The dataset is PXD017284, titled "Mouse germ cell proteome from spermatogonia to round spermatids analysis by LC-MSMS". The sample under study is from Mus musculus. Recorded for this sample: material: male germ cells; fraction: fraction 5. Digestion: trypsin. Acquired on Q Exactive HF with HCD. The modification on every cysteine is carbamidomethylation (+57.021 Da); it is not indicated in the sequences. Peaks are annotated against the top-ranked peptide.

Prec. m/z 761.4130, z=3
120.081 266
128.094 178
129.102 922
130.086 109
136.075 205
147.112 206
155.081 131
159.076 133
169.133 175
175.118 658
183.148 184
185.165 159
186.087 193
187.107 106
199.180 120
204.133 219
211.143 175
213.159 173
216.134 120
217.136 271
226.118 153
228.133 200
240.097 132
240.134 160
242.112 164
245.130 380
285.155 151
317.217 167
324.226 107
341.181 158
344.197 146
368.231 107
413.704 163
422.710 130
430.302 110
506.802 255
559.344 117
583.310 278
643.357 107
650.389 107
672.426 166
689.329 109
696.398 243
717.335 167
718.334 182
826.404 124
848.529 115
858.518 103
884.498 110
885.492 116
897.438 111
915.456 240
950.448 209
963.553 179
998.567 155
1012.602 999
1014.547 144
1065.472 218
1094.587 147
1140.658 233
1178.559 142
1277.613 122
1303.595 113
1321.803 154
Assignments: y1 +K (147.11) | y2 +G (204.13) | y3 +L (317.22) | y4 +I (430.30) | y5 +E (559.34) | y6 +L (672.43) | y8 +SV (858.52) | y10 +PG (1012.60) | y10++ (506.80) | y12 +GA (1140.66) | b9++ (422.71) | b10 +A (915.46) | y1-H2O (129.10) | y1-NH3 (130.09) | y2-NH3 (187.11) | b3-H2O (285.16) | b9-H2O (826.40) | b9-H2O++ (413.70) | b10-H2O (897.44) | int(GAP) (226.12) | int(PAA) (240.13) | int(PGS) (242.11) | int(PGSV) (341.18) | int(KPAA) (368.23) | int(PGSVLE) (583.31)
What it could be:
- SSKPAASQSAVQGAPGSVLEILGK: 0.90
PTMs: none | Chemical formula: C98H168N28O34 | Error: -4.6 ppm | Cleavages seen: 11 of 23 | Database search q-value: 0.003 | Protein: Phenylalanine--tRNA ligase, mitochondrial (Fars2, Q99M01) | Location: 33-56 | Protein's organism: Mus musculus | Precursor neutral mass: 2281.217 Da | Specificity: one end was not made by the enzyme | Residues the ladder does not order: S1-S9, V11-Q12, G13-A14, P15-G16, S17-V18